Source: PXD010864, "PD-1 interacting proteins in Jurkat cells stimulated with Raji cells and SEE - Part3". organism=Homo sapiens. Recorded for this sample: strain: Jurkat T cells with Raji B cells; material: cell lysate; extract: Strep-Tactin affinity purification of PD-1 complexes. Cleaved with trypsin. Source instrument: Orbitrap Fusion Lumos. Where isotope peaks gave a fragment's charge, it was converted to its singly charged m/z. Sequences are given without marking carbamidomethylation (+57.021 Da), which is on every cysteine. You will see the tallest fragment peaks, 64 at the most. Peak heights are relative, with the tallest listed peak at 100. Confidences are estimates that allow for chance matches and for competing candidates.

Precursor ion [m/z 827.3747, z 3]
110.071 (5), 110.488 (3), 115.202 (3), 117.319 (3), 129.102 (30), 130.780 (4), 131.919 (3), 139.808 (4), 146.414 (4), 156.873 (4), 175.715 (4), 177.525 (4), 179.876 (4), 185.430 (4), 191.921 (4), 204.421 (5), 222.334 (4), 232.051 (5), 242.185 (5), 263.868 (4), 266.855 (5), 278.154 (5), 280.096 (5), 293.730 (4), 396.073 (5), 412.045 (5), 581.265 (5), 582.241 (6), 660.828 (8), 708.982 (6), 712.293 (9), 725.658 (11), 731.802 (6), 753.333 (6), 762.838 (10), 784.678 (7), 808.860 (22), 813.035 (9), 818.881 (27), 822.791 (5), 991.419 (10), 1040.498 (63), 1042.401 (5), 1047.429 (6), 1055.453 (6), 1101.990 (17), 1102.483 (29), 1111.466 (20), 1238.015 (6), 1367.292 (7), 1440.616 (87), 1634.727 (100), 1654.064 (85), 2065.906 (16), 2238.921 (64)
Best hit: LKEQSIFGDHRDEEEETHMK with a sodium ion in place of a proton (+21.982 Da) (unlocalised)
Conf.: 40%
Peak identities: y2 278.154 | y11 1440.616 | y16++ 991.419 | y17++ 1055.453 | y18 2238.921 | b2 242.185 | b9 1040.498 | b17 2065.906 | b18++ 1101.990 | y1-H2O 129.102 | y11-NH3++ 712.293 | y18-NH3++ 1111.466 | imm. H 110.071 | b18++ iso1 1102.483